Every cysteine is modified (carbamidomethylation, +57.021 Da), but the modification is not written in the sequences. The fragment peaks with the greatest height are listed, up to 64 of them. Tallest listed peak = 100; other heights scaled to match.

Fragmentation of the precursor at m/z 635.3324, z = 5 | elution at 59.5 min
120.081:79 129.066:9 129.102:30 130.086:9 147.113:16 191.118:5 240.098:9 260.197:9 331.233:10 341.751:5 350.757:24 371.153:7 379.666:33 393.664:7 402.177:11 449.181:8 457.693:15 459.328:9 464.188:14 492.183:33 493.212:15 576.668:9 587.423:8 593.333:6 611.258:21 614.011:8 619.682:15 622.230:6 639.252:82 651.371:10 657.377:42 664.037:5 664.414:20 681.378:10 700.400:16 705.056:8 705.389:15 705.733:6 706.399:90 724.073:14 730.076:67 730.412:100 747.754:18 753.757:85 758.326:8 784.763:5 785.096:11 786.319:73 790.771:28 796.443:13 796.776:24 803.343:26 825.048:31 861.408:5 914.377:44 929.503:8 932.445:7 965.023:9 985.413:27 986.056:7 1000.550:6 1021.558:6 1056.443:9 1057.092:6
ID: [-17.0265]-QQDHFFQAAFLEERDAWVRDIKKAIK
Confidence: 99%
Alternatives: none close
Modifications: cyclisation to pyroglutamate on the N-terminus; Theoretical neutral mass: 3171.6254 Da; Precursor error: +0.1 ppm; Matched intensity: 77%; Backbone bonds with an ion: 17 of 25; Organism: Homo sapiens
Annotation: y1 147.113; y2 260.197; y3 331.233; y4 459.328; y5 587.423; y6++ 350.757; y11++ 664.414; y14+++ 576.668; y15+++ 619.682; y16+++ 657.377; y17+++ 706.399; y18+++ 730.076; y19+++ 753.757; y20+++ 796.443; b2 240.098; b4 492.183; b5 639.252; b6 786.319; b6++ 393.664; b7 914.377; b7++ 457.693; b8 985.413; b8++ 493.212; b9 1056.443; b20+++ 825.048; y1-H2O 129.102; y1-NH3 130.086; b5-NH3 622.230; b7-NH3++ 449.181; a4 464.188; a5 611.258; a6 758.326; immonium F 120.081; y18+++ M+1 730.412; y20+++ M+1 796.776

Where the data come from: Sample from Homo sapiens. The peptides come from proteins digested with trypsin. Method used for fragmentation: HCD.